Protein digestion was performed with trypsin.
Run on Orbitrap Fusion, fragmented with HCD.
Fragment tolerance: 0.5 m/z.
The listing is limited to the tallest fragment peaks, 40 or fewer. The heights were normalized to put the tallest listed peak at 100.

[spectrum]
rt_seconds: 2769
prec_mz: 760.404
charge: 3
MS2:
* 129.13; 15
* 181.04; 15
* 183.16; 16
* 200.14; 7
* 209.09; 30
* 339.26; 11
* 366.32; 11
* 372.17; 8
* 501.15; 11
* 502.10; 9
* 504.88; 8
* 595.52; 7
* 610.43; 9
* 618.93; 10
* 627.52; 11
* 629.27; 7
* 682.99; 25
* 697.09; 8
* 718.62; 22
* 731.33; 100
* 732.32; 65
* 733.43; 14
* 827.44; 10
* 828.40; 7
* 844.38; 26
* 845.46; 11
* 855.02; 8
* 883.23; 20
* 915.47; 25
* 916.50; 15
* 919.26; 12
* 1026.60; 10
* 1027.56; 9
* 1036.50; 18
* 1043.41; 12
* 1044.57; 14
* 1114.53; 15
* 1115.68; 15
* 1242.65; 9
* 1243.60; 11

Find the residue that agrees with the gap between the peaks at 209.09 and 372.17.
The residue mass of tyrosine (Y) is 163.06, which matches the gap of 163.08.

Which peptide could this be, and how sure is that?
{"HAYEKPTPIQAQAIPAIMSGR": "99%"}

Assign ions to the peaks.
181.04,a2
209.09,b2
366.32,y7²⁺
372.17,b3
501.15,b4
618.93,b11²⁺
629.27,b5
682.99,b12²⁺
718.62,b13²⁺ or y14-NH3²⁺
731.33,y7
827.44,b7 or y8-NH3
844.38,y8
845.46,y8 iso1
915.47,y9
916.50,y9 iso1
1036.50,y19²⁺
1043.41,y10
1114.53,y11
1242.65,y12

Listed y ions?
y7, y8, y9, y10, y11, y12 and y19.

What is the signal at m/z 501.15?
The peak at m/z 501.15 is the ion b4, which here means the first 4 residues (HAYE), charge 1+.

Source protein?
Probable ATP-dependent RNA helicase DDX46 (ddx46.L, A0A8J0UNW0), residues 389 to 409; the same sequence is also encoded elsewhere (other genes: 1).

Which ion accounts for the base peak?
That's y7 at m/z 731.33, in other words the last 7 residues (PAIMSGR), charge 1+.